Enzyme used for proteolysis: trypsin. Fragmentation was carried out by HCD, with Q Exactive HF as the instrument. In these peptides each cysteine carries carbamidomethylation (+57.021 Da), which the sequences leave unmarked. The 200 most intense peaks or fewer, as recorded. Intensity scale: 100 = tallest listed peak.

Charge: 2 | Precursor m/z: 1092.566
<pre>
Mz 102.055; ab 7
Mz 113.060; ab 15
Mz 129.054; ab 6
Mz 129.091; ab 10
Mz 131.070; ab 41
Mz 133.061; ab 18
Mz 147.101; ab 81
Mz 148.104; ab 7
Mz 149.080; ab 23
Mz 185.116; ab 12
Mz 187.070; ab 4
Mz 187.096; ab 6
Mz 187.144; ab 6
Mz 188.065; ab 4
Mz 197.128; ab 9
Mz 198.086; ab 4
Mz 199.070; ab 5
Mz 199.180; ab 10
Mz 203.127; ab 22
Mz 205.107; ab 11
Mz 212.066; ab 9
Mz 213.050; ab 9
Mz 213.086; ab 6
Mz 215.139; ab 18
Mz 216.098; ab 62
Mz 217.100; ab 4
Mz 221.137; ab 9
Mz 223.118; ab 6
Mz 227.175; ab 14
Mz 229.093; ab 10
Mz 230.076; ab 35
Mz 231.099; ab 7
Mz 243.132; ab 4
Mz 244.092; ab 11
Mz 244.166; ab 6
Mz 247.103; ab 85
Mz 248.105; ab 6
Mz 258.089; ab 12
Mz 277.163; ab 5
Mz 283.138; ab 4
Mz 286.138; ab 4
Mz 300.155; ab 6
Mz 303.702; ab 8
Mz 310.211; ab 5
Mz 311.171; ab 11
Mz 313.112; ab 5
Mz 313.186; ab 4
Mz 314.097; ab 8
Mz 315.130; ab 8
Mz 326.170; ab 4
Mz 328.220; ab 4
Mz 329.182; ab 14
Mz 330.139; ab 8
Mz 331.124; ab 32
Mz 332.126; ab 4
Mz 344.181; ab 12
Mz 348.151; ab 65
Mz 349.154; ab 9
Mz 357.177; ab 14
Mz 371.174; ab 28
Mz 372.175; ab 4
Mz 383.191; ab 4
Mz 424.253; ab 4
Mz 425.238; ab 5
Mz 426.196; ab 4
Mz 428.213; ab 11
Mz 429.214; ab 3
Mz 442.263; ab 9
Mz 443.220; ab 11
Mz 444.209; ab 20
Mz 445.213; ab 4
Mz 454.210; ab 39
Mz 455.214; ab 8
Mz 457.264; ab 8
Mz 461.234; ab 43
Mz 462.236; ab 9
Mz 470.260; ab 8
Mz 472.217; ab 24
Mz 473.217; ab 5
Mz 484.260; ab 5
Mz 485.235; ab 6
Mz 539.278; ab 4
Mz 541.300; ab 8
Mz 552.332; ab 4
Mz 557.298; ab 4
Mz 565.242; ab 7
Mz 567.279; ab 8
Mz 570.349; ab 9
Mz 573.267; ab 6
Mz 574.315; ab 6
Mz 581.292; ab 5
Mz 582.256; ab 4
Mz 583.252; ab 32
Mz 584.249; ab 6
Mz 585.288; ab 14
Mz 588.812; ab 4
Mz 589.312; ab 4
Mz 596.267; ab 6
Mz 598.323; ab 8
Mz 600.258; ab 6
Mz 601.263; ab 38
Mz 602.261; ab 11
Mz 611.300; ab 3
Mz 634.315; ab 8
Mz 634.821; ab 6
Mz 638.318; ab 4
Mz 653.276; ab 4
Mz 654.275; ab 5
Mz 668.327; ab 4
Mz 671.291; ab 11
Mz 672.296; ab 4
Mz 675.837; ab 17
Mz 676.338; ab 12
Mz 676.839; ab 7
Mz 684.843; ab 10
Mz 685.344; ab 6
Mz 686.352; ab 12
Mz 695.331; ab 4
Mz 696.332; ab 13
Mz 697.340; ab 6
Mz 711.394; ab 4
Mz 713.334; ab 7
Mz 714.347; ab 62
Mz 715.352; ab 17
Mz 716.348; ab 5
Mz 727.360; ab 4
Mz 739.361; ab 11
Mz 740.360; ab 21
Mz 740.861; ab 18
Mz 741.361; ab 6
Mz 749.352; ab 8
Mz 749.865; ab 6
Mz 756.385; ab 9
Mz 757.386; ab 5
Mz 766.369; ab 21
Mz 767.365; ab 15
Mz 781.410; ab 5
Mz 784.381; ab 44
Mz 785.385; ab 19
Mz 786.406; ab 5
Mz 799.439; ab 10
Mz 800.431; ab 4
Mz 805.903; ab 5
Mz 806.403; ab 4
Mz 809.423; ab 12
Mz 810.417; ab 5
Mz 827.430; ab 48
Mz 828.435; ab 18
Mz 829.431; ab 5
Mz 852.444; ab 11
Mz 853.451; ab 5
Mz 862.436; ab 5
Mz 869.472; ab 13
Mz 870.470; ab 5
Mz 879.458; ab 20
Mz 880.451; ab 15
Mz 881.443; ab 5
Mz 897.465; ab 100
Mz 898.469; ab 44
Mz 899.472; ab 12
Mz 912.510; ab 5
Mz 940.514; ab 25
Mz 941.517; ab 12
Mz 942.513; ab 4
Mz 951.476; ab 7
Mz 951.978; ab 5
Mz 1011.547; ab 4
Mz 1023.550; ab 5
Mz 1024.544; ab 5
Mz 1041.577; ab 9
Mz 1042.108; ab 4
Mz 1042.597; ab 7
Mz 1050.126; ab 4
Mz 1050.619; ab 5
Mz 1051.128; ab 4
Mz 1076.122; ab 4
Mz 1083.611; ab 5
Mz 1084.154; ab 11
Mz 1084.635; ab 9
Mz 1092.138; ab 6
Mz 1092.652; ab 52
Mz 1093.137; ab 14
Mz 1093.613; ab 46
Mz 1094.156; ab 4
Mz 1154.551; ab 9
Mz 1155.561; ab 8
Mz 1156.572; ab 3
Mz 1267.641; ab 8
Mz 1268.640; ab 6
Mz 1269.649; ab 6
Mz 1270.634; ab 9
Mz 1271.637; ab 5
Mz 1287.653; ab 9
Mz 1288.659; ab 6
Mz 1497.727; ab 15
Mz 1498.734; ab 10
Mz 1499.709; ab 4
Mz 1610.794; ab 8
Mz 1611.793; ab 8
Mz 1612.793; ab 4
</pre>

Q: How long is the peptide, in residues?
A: A total of 20 residues.

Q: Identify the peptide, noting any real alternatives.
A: {"IGEGLDQALPCLTELILTNN": "99%"}

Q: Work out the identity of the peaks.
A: 133.061 y1 +N | 247.103 y2 +N | 348.151 y3 +T | 461.234 y4 +L | 574.315 y5 +I | 1287.653 y11 | 300.155 b3 +IGE | 357.177 b4 +G | 470.260 b5 +L | 585.288 b6 +D | 713.334 b7 +Q | 784.381 b8 +A | 897.465 b9 +L | 1154.551 b11 +PC | 1267.641 b12 +L | 1497.727 b14 +TE | 1610.794 b15 +L | 229.093 y2-H2O | 230.076 y2-NH3 | 330.139 y3-H2O | 331.124 y3-NH3 | 443.220 y4-H2O | 444.209 y4-NH3 | 557.298 y5-NH3 | 1270.634 y11-NH3 | 567.279 b6-H2O | 695.331 b7-H2O | 766.369 b8-H2O | 879.458 b9-H2O | 329.182 a4 | 442.263 a5 | 756.385 a8 | 869.472 a9 | 244.092 internal GEG | 286.138 internal GLD | 310.211 internal ILT-H2O | 313.186 internal QAL | 315.130 internal DQA | 326.170 internal LTE-H2O | 328.220 internal ILT | 344.181 internal LTE | 371.174 internal LPC | 428.213 internal LDQA | 457.264 internal LTEL | 484.260 internal LPCL | 601.263 internal PCLTE | 714.347 internal PCLTEL | 102.055 E immonium | 248.105 y2 iso1 | 332.126 y3-NH3 iso1 | 349.154 y3 iso1 | 372.175 internal LPC iso1 | 429.214 internal LDQA iso1 | 445.213 y4-NH3 iso1 | 462.236 y4 iso1 | 602.261 internal PCLTE iso1 | 715.352 internal PCLTEL iso1 | 757.386 a8 iso1 | 785.385 b8 iso1 | 870.470 a9 iso1 | 898.469 b9 iso1 | 899.472 b9 iso2 | 1155.561 b11 iso1 | 1156.572 b11 iso2 | 1268.640 b12 iso1 | 1269.649 b12 iso2 | 1271.637 y11-NH3 iso1 | 1288.659 y11 iso1 | 1498.734 b14 iso1 | 1611.793 b15 iso1 | 1612.793 b15 iso2

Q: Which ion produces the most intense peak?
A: Peak at m/z 897.465, assigned b9: the first 9 residues (IGEGLDQAL), charge 1+.

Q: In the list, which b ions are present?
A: b3, b4, b5, b6, b7, b8, b9, b11, b12, b14 and b15.

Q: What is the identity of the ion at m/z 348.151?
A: The ion y3 accounts for m/z 348.151: the last 3 residues (TNN), charge 1+.

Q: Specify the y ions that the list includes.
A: y1, y2, y3, y4, y5 and y11.